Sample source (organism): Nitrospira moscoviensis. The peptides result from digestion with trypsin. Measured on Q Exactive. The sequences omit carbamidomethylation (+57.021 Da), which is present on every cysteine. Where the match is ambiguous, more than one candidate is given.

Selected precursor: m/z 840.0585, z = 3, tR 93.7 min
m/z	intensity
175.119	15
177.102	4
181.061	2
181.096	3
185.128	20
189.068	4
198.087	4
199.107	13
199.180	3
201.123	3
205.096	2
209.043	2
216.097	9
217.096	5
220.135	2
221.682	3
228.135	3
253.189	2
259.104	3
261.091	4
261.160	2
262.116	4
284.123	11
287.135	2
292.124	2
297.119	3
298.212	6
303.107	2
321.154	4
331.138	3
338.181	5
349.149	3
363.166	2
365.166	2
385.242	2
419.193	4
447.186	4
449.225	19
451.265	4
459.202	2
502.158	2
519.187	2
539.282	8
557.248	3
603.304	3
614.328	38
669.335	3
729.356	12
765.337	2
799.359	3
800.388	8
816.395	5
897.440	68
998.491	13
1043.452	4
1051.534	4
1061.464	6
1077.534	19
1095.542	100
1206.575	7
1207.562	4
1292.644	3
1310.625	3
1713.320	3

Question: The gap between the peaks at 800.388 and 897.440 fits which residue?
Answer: A residue mass of 97.053, that of proline (P), matches the observed gap of 97.052.

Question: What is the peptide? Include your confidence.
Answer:
#1 LALSNGMEMGGFSQPTPADYLYR [0.99]

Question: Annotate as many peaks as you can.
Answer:
mz,ion
175.119,y1
338.181,y2
451.265,y3
614.328,y4
729.356,y5
800.388,y6
897.440,y7
449.225,y7++
998.491,y8
1095.542,y9
1310.625,y11
185.128,b2
298.212,b3
385.242,b4
816.395,b8
1061.464,b11
321.154,y2-NH3
1077.534,y9-H2O
1206.575,y10-NH3
603.304,y10-H2O++
539.282,b6-NH3
669.335,b7-H2O
799.359,b8-NH3
1043.452,b11-H2O
177.102,int GF-CO
181.096,int PT-H2O
189.068,int GM
198.087,int SQ-H2O
199.107,int PT
201.123,int LS
205.096,int GF
216.097,int SQ
259.104,int SNG
261.091,int ME
262.116,int GGF
284.123,int PAD
349.149,int GGFS
363.166,int FSQ
447.186,int PADY